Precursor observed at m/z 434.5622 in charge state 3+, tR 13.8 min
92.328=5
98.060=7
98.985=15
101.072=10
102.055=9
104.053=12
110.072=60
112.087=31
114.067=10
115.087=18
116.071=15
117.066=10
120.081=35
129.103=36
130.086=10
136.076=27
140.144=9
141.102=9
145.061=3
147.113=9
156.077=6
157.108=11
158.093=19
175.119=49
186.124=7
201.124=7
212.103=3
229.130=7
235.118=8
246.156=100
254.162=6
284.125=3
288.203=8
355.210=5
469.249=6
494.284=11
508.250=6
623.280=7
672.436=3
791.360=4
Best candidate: RPTRPADFDAR
Chance of being right: 0.99
Mods: none
Chemical formula: C55H88N20O17
Stretches of unproven order: R1-P2, P5-A6, F8-D9
Matched peaks: 246.156 -> y2 | 175.119 -> y1 | 120.081 -> imm F | 112.087 -> imm R-NH3 | 158.093 -> y1-NH3 | 157.108 -> y1-H2O | 494.284 -> b4-NH3 | 229.130 -> y2-NH3 | 623.280 -> y5 | 508.250 -> y4 | 254.162 -> b2 | 355.210 -> b3 | 791.360 -> y7 | 284.125 -> internal PAD

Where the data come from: Proteolysis: trypsin. Frag. method: HCD.